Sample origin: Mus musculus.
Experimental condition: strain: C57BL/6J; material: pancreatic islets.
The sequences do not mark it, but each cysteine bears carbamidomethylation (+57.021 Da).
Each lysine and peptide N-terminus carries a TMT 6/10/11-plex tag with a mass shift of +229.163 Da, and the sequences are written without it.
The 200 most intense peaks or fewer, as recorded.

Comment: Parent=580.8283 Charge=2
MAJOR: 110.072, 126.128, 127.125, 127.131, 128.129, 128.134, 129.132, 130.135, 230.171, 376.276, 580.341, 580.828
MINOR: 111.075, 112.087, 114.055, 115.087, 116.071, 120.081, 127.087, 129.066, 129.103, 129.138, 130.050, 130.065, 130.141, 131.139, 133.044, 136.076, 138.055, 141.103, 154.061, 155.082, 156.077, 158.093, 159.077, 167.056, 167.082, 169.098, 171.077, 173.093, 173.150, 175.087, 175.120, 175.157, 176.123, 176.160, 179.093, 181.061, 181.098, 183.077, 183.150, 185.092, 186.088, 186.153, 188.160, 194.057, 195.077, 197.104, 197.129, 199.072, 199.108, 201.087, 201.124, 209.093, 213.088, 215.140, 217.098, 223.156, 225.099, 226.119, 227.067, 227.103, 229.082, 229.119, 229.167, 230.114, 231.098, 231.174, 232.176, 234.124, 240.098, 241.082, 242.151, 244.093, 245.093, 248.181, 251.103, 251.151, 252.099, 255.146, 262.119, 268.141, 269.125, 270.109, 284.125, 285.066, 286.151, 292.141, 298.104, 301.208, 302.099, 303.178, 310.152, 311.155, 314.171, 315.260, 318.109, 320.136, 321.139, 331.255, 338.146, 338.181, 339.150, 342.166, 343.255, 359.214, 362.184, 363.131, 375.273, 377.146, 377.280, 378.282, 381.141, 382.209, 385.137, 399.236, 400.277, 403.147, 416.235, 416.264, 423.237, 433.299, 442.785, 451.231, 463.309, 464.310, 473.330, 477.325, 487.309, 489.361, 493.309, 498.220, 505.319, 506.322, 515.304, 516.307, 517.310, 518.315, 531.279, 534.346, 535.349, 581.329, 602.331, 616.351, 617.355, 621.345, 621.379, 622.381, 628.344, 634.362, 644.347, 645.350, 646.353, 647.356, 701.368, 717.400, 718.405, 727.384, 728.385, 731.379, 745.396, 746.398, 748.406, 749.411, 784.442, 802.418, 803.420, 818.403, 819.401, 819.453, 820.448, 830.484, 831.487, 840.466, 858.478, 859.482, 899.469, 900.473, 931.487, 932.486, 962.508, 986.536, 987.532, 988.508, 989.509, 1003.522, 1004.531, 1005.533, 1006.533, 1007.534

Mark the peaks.
y1+ 175.120; y2+ 303.178; y3+ 416.264; y4+ 517.310; y5+ 646.353; y7+ 818.403; b1+ 343.255; b2+ 400.277; b3+ 515.304; b4+ 644.347; b5+ 745.396; b6+ 858.478; b7+ 986.536; y1-NH3+ 158.093; y2-NH3+ 286.151; y3-NH3+ 399.236; y5-H2O+ 628.344; b5-H2O+ 727.384; b6-H2O+ 840.466; a1+ 315.260; a3+ 487.309; a4+ 616.351; a5+ 717.400; a6+ 830.484; parent++ 580.828; int. GN[+0.9840]E 302.099; int. GN[+0.9840]ET 403.147; imm R-NH3 112.087; whole tag 230.171; reporter ion 126.128; reporter ion 127.125; reporter ion 127.131; reporter ion 128.129; reporter ion 128.134; reporter ion 129.132; reporter ion 129.138; reporter ion 130.135; reporter ion 130.141; reporter ion 131.139; y1+ isotope 176.123; whole tag isotope 231.174; whole tag 2nd isotope 232.176; b3+ isotope 516.307; y4+ isotope 518.315; parent++ isotope 581.329; a4+ isotope 617.355; b4+ isotope 645.350; y5+ isotope 647.356; a5+ isotope 718.405; b5-H2O+ isotope 728.385; b5+ isotope 746.398; y7+ isotope 819.401; a6+ isotope 831.487; b6+ isotope 859.482; b7+ isotope 987.532

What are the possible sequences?
1. LGN[+0.9840]ETLQR | near certain

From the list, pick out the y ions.
y1, y2, y3, y4, y5 and y7.

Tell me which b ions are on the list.
b1, b2, b3, b4, b5, b6 and b7.

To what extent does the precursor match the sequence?
The error is +1.8 ppm, given a calculated m/z of 580.8273.